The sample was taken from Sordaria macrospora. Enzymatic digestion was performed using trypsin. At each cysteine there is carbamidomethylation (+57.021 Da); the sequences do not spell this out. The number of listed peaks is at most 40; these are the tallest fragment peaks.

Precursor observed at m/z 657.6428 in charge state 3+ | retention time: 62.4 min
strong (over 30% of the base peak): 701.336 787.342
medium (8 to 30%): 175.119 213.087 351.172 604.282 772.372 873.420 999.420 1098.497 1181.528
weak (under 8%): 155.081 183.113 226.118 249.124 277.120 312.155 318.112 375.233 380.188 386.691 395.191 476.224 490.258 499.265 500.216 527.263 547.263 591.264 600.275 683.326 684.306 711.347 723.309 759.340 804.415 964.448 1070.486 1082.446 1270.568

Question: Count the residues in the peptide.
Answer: Residue count: 17.

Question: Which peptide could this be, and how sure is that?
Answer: FELHEMPDVTAPGAWDR
Chance of being right: 0.99
Other candidates: -

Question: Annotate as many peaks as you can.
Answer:
ion	m/z
int(PG)	155.081
y1	175.119
int(PD)	213.087
int(APG)	226.118
a2	249.124
b2	277.120
int(PDV)	312.155
y6++	351.172
y7++	386.691
y3	476.224
a4	499.265
b8++	500.216
b4	527.263
y4	547.263
b10-H2O++	591.264
b10++	600.275
y5	604.282
y6-H2O	683.326
y6	701.336
y7	772.372
b6	787.342
y8	873.420
b8	999.420
y10-NH3	1070.486
b9	1098.497
b10-H2O	1181.528
b11	1270.568

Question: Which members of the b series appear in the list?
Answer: b2, b4, b6, b8, b9, b10 and b11.

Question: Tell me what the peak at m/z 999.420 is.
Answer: At m/z 999.420: b8, corresponding to the first 8 residues (FELHEMPD), charge 1+.